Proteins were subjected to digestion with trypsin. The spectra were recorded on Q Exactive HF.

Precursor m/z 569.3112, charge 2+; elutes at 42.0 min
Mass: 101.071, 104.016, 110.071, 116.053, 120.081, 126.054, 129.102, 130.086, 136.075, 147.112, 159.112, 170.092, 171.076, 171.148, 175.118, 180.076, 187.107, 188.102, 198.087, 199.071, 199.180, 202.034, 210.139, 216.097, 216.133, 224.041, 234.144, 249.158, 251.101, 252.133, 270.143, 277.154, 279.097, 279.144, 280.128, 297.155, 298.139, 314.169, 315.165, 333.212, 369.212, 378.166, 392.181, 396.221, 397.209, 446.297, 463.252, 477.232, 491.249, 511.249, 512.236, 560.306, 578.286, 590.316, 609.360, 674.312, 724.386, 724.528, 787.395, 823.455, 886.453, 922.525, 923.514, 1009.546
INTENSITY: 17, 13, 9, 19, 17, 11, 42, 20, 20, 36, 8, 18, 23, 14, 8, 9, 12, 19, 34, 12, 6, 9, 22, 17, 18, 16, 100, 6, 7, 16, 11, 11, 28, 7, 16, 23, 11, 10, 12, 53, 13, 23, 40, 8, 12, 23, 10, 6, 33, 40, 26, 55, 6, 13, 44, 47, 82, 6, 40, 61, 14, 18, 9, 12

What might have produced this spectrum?
QSVVDYLVSK - 0.99

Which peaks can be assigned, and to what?
- 147.112: y1
- 234.144: y2
- 333.212: y3
- 446.297: y4
- 609.360: y5
- 724.386: y6
- 823.455: y7
- 922.525: y8
- 1009.546: y9
- 216.097: b2
- 315.165: b3
- 129.102: y1-H2O
- 130.086: y1-NH3
- 216.133: y2-H2O
- 198.087: b2-H2O
- 199.071: b2-NH3
- 297.155: b3-H2O
- 298.139: b3-NH3
- 396.221: b4-H2O
- 397.209: b4-NH3
- 511.249: b5-H2O
- 512.236: b5-NH3
- 674.312: b6-H2O
- 787.395: b7-H2O
- 101.071: a1
- 188.102: a2
- 560.306: precursor-H2O++
- 159.112: int(SV-CO)
- 187.107: int(SV)
- 249.158: int(YL-CO)
- 251.101: int(DY-CO)
- 277.154: int(YL)
- 279.097: int(DY)
- 314.169: int(VVD)
- 378.166: int(VDY)
- 392.181: int(DYL)
- 463.252: int(YLVS)
- 477.232: int(VVDY)
- 491.249: int(VDYL)
- 136.075: immonium Y

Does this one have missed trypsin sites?
None.

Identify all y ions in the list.
y1, y2, y3, y4, y5, y6, y7, y8 and y9.

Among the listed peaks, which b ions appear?
b2 and b3.